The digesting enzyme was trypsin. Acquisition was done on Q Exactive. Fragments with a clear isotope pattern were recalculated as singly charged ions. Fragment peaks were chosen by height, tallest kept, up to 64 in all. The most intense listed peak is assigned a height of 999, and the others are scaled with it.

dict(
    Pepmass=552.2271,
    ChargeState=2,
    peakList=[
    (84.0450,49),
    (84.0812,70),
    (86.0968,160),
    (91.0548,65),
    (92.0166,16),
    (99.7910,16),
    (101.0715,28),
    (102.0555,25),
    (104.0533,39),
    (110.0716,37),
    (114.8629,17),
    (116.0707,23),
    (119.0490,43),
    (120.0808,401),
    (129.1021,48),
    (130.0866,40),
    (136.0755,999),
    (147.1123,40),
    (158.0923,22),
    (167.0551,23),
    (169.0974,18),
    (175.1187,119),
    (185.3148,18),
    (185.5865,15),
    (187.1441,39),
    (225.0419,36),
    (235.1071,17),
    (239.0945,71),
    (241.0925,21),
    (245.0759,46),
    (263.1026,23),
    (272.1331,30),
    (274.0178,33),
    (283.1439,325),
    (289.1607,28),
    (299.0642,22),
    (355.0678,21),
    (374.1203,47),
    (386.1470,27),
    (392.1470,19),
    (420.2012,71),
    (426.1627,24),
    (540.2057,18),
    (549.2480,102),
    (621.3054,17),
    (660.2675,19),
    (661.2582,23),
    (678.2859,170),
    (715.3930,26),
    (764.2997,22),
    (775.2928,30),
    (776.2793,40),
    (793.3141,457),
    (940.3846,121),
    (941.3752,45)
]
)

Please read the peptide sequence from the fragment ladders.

Precursor m/z 552.2271, charge 2+, neutral mass 1102.440 Da.

y series, read from the C-terminus, starting from water plus a proton (19.018):
y1 175.1187: +156.1009 = R
y2 289.1607: +114.0420 = N
y3 420.2012: +131.0405 = M
y4 549.2480: +129.0468 = E
y5 678.2859: +129.0379 = E
y6 793.3141: +115.0282 = D
y7 940.3846: +147.0705 = F
Spacing between the final y ion and MH+: 163.06 = Y

The sequence assigned to this spectrum is YFDEEMNR, and its computed mass is 1102.439 Da.

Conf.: secure, 99%
Annotation:
136.0755	Imm-Y
793.3141	y6
120.0808	Imm-F
283.1439	a2
678.2859	y5
940.3846	y7
175.1187	y1
549.2480	y4
420.2012	y3
84.0450	Imm-E-H2O
374.1203	DEE internal
245.0759	DE internal
776.2793	y6-NH3
104.0533	Imm-M
272.1331	y2-NH3
775.2928	y6-H2O
289.1607	y2
102.0555	Imm-E
426.1627	b3
263.1026	FD internal
661.2582	y5-NH3
158.0923	y1-NH3
392.1470	FDE internal
660.2675	y5-H2O
235.1071	FD-CO internal